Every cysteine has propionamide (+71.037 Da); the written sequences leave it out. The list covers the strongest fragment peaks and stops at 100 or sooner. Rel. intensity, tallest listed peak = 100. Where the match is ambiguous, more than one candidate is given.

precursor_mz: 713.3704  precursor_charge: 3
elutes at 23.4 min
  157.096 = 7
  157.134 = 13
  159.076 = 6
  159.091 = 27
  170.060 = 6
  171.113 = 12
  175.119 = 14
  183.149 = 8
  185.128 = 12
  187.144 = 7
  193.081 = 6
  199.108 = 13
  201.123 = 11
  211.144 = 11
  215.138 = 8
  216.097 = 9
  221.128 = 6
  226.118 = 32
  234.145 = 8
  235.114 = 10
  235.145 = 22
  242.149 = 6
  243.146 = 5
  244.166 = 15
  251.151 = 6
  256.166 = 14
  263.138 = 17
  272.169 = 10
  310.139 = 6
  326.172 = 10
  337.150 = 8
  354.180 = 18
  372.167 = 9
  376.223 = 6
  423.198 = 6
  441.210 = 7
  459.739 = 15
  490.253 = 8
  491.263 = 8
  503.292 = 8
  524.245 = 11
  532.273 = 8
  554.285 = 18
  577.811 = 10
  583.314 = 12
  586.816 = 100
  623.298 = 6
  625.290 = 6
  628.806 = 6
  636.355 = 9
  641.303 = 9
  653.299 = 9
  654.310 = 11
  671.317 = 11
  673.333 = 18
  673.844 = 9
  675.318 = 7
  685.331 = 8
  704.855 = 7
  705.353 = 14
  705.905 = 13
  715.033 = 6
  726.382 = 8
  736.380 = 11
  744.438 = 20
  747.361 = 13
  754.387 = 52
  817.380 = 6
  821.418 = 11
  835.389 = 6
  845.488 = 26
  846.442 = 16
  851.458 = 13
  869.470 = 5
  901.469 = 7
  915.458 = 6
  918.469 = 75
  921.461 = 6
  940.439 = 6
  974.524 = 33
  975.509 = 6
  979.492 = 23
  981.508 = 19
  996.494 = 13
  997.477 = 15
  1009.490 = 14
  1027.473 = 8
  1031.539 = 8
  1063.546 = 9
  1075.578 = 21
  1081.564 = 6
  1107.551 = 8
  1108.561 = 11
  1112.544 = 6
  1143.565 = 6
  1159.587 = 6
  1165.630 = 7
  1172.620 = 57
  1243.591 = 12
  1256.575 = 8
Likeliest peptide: FSHPTALPQQLPSQQLMSK
ID confidence: very high, 99%
Modifications: none
Monoisotopic mass: 2137.0990 Da
Mass error: -4.5 ppm
Share of listed intensity explained: 24%
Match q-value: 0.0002
Source protein: La-related protein 1 (Larp1, Q6ZQ58)
Residues: 556-574
Species: Mus musculus
Residues the ladder does not order: F1-H3, T5-A6, P8-Q9, S13-M17
Peak labels: 234.145 y(2) +SK, 821.418 y(7), 918.469 y(8) +P, 459.739 y(8)^2+, 372.167 b(3) +FSH, 235.114 b(4)^2+ +P, 641.303 b(6) +TA, 754.387 b(7) +L, 979.492 b(9) +PQ, 490.253 b(9)^2+, 1107.551 b(10) +Q, 554.285 b(10)^2+, 996.494 b(18)^2+, 623.298 b(6)-H2O, 736.380 b(7)-H2O, 354.180 internal-PQQ, 423.198 internal-SHPT, 441.210 internal-PSQQ, 685.331 internal-PSQQLM

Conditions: The biological source of the sample is Mus musculus. Digestion was done with trypsin. The peptide ions were fragmented by HCD; the mass spectrometer was Orbitrap Exploris 240.